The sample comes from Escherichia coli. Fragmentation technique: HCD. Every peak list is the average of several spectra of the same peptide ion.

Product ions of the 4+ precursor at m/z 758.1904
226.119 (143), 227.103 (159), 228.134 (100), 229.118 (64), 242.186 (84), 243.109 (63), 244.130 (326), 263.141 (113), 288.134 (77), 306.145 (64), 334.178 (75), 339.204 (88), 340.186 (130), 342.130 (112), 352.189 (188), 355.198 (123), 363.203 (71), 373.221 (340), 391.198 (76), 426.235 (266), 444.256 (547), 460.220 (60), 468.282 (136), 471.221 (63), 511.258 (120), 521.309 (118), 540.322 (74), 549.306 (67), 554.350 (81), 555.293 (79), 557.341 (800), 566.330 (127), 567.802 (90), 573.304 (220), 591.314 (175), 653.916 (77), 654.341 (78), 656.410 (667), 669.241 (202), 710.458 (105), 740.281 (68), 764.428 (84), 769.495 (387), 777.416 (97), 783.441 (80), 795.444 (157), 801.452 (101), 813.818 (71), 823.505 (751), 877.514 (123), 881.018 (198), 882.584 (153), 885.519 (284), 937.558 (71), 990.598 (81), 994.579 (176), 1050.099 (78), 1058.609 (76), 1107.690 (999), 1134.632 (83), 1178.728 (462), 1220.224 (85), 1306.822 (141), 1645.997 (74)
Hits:
* TAAFSLPLLQNLDPELKAPQILVLAPTR [99%]
Mods: none; Monoisotopic mass: 3028.7325 Da; Matched intensity: 78%
Fragment matches: 373.22 (y3), 444.26 (y4), 557.34 (y5), 656.41 (y6), 769.50 (y7), 882.58 (y8), 1107.69 (y10), 554.35 (y10(2+)), 1178.73 (y11), 1306.82 (y12), 653.92 (y12(2+)), 710.46 (y13(2+)), 1646.00 (y15), 823.51 (y15(2+)), 881.02 (y16(2+)), 937.56 (y17(2+)), 994.58 (y18(2+)), 1058.61 (y19(2+)), 1220.22 (y22(2+)), 813.82 (y22(3+)), 244.13 (b3), 391.20 (b4), 591.31 (b6), 801.45 (b8), 1050.10 (y19-NH3(2+)), 226.12 (b3-H2O), 460.22 (b5-H2O), 573.30 (b6-H2O), 783.44 (b8-H2O), 363.20 (a4), 227.10 (internal-PE), 228.13 (internal-NL), 229.12 (internal-LD), 242.19 (internal-LK), 243.11 (internal-QN), 288.13 (internal-AFS-H2O), 306.15 (internal-AFS), 339.20 (internal-PQI), 340.19 (internal-PEL), 342.13 (internal-DPE), 468.28 (internal-PELK), 471.22 (internal-QNLD), 566.33 (internal-PLLQN)